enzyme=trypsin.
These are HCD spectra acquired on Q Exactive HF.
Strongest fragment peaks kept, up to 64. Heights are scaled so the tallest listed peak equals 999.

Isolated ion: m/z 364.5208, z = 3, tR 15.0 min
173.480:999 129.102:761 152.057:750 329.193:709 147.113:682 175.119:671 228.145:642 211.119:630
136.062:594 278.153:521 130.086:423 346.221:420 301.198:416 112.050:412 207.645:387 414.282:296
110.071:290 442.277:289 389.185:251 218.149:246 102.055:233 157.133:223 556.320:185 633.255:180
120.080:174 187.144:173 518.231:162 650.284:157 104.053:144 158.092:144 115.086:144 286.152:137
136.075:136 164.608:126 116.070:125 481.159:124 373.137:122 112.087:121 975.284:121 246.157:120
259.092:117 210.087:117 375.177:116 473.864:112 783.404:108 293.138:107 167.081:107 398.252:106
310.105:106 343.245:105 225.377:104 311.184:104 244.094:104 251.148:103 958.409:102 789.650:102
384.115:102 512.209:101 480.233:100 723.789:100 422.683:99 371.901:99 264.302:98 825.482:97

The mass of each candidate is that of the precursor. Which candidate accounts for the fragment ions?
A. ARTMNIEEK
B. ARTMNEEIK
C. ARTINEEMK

Choose C, ARTINEEMK. Compare the matched b and y ions: 3 for A, 3 for B and 7 for C.

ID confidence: 0.99
Assignments: 102.055 is immonium E; 104.053 is immonium M; 112.087 is immonium R-NH3; 129.102 is y1-H2O; 130.086 is y1-NH3; 147.113 is y1; 211.119 is b2-NH3; 228.145 is b2; 278.153 is y2; 301.198 is a3; 311.184 is b3-H2O; 329.193 is b3; 373.137 is internal-NEE; 389.185 is y3-H2O; 414.282 is a4; 442.277 is b4; 518.231 is y4-H2O; 556.320 is b5; 633.255 is y5-NH3; 650.284 is y5